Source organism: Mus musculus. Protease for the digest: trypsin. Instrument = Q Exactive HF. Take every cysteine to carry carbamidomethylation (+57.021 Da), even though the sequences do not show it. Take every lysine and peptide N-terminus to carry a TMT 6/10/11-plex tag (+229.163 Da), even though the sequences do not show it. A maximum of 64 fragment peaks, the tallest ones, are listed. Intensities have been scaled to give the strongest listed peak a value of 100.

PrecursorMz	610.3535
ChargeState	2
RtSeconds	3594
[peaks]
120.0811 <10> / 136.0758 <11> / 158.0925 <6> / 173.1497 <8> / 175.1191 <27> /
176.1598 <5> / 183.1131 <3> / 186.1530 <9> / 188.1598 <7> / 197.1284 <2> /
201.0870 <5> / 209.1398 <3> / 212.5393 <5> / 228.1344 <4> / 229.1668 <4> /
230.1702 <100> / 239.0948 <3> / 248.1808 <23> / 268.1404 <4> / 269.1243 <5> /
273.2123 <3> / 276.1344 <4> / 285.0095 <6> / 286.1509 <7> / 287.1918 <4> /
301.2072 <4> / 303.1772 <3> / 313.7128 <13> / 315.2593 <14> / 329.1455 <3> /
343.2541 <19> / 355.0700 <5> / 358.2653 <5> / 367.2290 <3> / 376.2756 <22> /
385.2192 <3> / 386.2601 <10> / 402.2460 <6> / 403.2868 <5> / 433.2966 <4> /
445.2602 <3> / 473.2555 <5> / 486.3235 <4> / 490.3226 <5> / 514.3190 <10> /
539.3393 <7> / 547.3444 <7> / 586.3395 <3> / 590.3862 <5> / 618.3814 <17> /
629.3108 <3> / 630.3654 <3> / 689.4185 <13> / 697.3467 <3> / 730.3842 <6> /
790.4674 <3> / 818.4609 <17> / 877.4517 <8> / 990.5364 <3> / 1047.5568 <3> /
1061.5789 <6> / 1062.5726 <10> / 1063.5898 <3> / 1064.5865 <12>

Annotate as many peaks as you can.
120.0811: immonium F, 158.0925: y(1)-NH3, 175.1191: y(1), 230.1702: tag ion, 276.1344: int. FGA, 286.1509: y(2)-NH3, 303.1772: y(2), 315.2593: a(1), 329.1455: int. GAAE, 343.2541: b(1), 385.2192: y(3)-NH3, 402.2460: y(3), 490.3226: b(2), 547.3444: b(3), 590.3862: a(4), 618.3814: b(4), 689.4185: b(5), 730.3842: y(7), 790.4674: a(6), 818.4609: b(6), 877.4517: y(8)

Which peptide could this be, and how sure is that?
LFGAAEVQR (99%)

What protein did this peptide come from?
Spectrin alpha chain, non-erythrocytic 1 (Sptan1, P16546), residues 251 to 259.